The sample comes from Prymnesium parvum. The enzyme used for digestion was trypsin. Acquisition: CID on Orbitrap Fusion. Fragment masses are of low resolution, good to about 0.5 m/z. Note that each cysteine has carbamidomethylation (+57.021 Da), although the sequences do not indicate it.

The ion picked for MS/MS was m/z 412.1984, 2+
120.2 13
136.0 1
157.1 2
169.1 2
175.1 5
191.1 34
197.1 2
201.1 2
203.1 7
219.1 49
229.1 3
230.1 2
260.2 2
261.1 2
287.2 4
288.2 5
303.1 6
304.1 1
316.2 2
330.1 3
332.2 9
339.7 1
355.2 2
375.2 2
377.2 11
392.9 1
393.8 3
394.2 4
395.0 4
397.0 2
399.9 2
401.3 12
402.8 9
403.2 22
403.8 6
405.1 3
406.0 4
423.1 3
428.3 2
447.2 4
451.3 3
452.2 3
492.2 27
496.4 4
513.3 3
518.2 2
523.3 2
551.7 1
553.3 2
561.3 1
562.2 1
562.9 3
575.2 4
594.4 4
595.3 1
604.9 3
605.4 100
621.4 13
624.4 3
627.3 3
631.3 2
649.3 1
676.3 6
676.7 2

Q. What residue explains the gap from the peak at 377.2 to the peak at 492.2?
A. The difference is 115.0, which corresponds to aspartate (D), residue mass 115.0.

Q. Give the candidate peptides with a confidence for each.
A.
* FALDSDR - 0.98

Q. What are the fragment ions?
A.
y1+	175.1
a2+	191.1
b2+	219.1
y5++	303.1
b3+	332.2
y3+	377.2
p-H2O++	403.2
b4+	447.2
y4+	492.2
y5+	605.4
y6+	676.3

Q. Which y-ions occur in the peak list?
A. y1, y3, y4, y5 and y6.